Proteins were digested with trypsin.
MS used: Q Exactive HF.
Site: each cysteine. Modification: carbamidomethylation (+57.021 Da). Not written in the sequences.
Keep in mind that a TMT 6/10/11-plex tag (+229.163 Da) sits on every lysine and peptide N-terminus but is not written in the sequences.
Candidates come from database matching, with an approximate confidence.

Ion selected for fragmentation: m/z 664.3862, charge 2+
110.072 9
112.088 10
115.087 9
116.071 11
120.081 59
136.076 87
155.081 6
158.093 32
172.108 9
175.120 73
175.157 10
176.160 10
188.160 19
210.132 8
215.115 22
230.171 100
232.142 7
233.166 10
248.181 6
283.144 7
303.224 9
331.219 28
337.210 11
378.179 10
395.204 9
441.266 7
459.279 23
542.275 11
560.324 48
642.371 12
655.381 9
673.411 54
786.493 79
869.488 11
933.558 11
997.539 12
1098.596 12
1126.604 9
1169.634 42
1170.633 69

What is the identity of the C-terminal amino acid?
Residue: arginine (R).

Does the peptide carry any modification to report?
None.

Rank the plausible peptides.
#1 TQTILFYGR (99%)

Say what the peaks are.
230.171 -> intact tag, 136.076 -> imm Y, 786.493 -> b5, 175.120 -> y1, 120.081 -> imm F, 673.411 -> b4, 560.324 -> b3, 158.093 -> y1-NH3, 331.219 -> b1, 459.279 -> b2, 215.115 -> y2-NH3, 997.539 -> y8, 869.488 -> y7, 933.558 -> b6, 542.275 -> y4, 378.179 -> y3-NH3, 112.088 -> imm R-NH3, 303.224 -> a1, 655.381 -> parent-H2O++, 395.204 -> y3, 441.266 -> b2-H2O, 232.142 -> y2

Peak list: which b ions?
b1, b2, b3, b4, b5 and b6.